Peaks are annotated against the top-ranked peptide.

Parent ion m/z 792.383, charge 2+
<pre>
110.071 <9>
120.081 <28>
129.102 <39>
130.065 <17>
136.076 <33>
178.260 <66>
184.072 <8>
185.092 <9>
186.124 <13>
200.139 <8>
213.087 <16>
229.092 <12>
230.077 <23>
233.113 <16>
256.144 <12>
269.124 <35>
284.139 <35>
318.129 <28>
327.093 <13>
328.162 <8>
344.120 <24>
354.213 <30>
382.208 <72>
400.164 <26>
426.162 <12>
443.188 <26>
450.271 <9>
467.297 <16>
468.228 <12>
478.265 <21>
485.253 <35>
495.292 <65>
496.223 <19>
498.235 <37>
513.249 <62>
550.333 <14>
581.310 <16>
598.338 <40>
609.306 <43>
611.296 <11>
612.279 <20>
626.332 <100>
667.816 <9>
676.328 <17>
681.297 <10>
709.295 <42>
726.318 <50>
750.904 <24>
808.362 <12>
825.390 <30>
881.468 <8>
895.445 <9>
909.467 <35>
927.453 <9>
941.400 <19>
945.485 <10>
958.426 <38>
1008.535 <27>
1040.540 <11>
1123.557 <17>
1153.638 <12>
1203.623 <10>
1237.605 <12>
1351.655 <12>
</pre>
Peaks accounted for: 233.11 is y2, 958.43 is y8, 400.16 is b4, 513.25 is b5, 626.33 is b6, 909.47 is b8, 1008.54 is b9, 1123.56 is b10, 1237.61 is b11, 1351.66 is b12, 443.19 is y4-H2O, 941.40 is y8-NH3, 496.22 is b5-NH3, 609.31 is b6-NH3, 485.25 is a5, 598.34 is a6, 881.47 is a8, 269.12 is int. PGN, 328.16 is int. NNV, 344.12 is int. DNN, 382.21 is int. PGNI, 495.29 is int. PGNII, 498.24 is int. PWVD, 612.28 is int. PWVDN, 726.32 is int. PWVDNN
Leading candidate: MPGNIIPWVDNNVD (99%)
Intensity explained: 54% | Bond coverage: 8 of 13 | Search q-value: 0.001 | Protein: Neuronal pentraxin-2 (NPTX2, P47972) | Position in protein: 398-411 | Taxon: Homo sapiens | Observed mass: 1582.751 Da

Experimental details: The sample material stems from Homo sapiens. The sample: material: brain tumor tissue; clinical group: medulloblastoma; extract: HLA class II immunoprecipitation (Tü39 and L243). Was there a digestion step? No, the peptides were measured without protease treatment. Mass spectrometer Orbitrap Fusion Lumos, fragmentation HCD.